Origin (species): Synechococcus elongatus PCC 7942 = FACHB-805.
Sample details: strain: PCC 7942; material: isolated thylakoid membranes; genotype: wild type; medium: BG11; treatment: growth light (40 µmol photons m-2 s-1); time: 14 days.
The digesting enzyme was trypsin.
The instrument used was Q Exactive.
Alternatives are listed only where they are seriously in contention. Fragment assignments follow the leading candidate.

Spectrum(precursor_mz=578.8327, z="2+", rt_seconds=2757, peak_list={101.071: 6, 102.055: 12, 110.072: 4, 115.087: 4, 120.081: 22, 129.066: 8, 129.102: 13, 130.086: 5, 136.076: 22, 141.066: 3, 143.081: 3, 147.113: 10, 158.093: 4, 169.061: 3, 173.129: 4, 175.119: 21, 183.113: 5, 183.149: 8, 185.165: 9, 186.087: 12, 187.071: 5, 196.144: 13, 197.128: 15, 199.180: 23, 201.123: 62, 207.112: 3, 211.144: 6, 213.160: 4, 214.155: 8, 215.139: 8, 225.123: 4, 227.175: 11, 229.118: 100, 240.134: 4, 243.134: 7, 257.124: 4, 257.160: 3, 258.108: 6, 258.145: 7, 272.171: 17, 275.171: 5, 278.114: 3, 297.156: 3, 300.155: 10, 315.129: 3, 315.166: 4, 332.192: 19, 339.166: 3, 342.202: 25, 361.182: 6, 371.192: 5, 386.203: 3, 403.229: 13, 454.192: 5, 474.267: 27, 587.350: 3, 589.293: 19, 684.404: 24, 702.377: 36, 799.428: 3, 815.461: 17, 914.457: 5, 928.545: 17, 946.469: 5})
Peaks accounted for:
147.113 y1
275.171 y2
332.192 y3
403.229 y4
474.267 y5
589.293 y6
702.377 y7
815.461 y8
928.545 y9
229.118 b2
342.202 b3
129.102 y1-H2O
130.086 y1-NH3
257.160 y2-H2O
258.145 y2-NH3
315.166 y3-NH3
386.203 y4-NH3
201.123 a2
115.087 int. AA-CO
129.066 int. AG
143.081 int. AA
158.093 int. GQ-CO
186.087 int. GQ
187.071 int. DA
199.180 int. LI-CO
215.139 int. EL-CO
225.123 int. EL-H2O
227.175 int. LI
243.134 int. EL
257.124 int. AGQ
258.108 int. DAA
300.155 int. LDA
315.129 int. DAAG
371.192 int. LDAA
101.071 immonium Q
102.055 immonium E
ID: VELILDAAGQK, probability 0.50; else VELIIDAAGQK, probability 0.50
Measured neutral mass: 1155.651 Da